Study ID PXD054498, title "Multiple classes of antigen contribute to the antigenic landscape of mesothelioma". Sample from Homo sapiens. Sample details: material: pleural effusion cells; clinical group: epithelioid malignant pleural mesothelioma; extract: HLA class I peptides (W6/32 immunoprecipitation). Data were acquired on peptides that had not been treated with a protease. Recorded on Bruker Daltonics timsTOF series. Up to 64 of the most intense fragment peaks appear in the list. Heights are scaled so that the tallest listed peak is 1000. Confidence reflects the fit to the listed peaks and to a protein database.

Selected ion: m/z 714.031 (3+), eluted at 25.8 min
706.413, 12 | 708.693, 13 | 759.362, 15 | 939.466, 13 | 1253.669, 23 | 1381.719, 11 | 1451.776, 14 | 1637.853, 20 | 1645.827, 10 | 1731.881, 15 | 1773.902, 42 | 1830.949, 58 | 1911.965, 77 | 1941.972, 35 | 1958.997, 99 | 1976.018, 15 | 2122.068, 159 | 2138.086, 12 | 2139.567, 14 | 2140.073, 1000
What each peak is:
parent: 2140.073
b15: 1958.997
y14: 1911.965
b14: 1830.949
b15-NH3: 1941.972
y12: 1637.853
y6: 759.362
y11: 1451.776
b7: 939.466
b10: 1381.719
b12: 1645.827
Candidate sequences: {"LDHHWHLWKKTYGKQY": "99%"}
Modifications: none; Elemental formula: C103H142N28O23; Calculated mass: 2139.0803 Da; Cleavages seen: 8 of 15; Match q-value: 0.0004; Species: Homo sapiens; Measured neutral mass: 2139.071 Da